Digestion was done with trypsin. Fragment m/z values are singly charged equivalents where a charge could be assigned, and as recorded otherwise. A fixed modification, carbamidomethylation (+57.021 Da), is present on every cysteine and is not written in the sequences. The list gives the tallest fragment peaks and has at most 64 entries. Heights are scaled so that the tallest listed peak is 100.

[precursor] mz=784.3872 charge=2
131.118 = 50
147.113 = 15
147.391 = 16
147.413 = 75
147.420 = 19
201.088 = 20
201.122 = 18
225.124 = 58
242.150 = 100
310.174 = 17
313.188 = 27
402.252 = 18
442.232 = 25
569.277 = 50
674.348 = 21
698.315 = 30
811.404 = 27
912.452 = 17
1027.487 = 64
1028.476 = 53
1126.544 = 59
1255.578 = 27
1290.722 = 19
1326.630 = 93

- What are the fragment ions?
  147.113 = y_1 | 201.088 = AE internal | 225.124 = b_2-NH3 | 242.150 = b_2 | 310.174 = y_2 | 313.188 = b_3 | 442.232 = b_4 | 569.277 = y_4 | 698.315 = y_5 | 811.404 = y_6 | 912.452 = y_7 | 1027.487 = y_8 | 1126.544 = y_9 | 1255.578 = y_10 | 1326.630 = y_11

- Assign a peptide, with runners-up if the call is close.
    LQAEVDTLEMQYK (99%)

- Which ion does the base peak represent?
  m/z 242.150 is assigned as b_2, that is, the first 2 residues (LQ), charge 1+.

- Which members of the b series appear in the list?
  b2, b3 and b4.

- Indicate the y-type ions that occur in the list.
  y1, y2, y4, y5, y6, y7, y8, y9, y10 and y11.